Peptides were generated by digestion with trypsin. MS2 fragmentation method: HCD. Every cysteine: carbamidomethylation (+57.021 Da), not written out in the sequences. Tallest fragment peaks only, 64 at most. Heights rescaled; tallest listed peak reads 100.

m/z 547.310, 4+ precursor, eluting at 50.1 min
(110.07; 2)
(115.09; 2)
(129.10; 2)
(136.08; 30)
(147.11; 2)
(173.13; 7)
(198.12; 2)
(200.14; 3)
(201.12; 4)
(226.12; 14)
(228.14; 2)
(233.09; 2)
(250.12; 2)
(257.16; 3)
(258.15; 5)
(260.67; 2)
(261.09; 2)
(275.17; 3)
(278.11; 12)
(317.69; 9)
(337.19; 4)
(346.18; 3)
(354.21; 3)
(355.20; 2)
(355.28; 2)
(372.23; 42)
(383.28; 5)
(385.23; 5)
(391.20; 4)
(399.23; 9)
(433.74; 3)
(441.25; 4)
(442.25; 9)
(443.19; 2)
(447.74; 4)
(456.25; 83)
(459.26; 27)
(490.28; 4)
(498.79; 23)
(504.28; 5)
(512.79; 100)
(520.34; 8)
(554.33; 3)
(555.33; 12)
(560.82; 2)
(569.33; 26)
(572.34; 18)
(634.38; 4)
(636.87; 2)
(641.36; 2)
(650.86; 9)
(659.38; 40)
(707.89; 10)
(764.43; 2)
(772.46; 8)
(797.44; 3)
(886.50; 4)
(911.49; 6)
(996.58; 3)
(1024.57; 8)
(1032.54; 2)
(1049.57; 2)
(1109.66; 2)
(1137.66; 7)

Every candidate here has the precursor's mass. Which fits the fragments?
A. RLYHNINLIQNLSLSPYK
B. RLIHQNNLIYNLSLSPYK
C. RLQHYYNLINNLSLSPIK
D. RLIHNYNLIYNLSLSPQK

Answer: D
Matched fragment ions of the b and y series: 10 for A, 4 for B, 1 for C and 25 for D.

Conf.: very strong
Ion assignments: {"147.11": "y1", "275.17": "y2", "372.23": "y3", "459.26": "y4", "572.34": "y5", "659.38": "y6", "772.46": "y7", "886.50": "y8", "1049.57": "y9", "383.28": "b3", "520.34": "b4", "260.67": "b4^2", "634.38": "b5", "317.69": "b5^2", "797.44": "b6", "399.23": "b6^2", "911.49": "b7", "456.25": "b7^2", "1024.57": "b8", "512.79": "b8^2", "1137.66": "b9", "569.33": "b9^2", "650.86": "b10^2", "707.89": "b11^2", "764.43": "b12^2", "129.10": "y1-H2O", "257.16": "y2-H2O", "258.15": "y2-NH3", "354.21": "y3-H2O", "355.20": "y3-NH3", "441.25": "y4-H2O", "554.33": "y5-H2O", "641.36": "y6-H2O", "1032.54": "y9-NH3", "447.74": "b7-NH3^2", "504.28": "b8-NH3^2", "560.82": "b9-NH3^2", "355.28": "a3", "996.58": "a8", "1109.66": "a9", "173.13": "int LS-CO", "198.12": "int PQ-CO", "200.14": "int NL-CO", "201.12": "int LS", "226.12": "int PQ", "228.14": "int NL", "250.12": "int NY-CO", "278.11": "int NY", "391.20": "int YNL", "110.07": "immonium H", "136.08": "immonium Y"}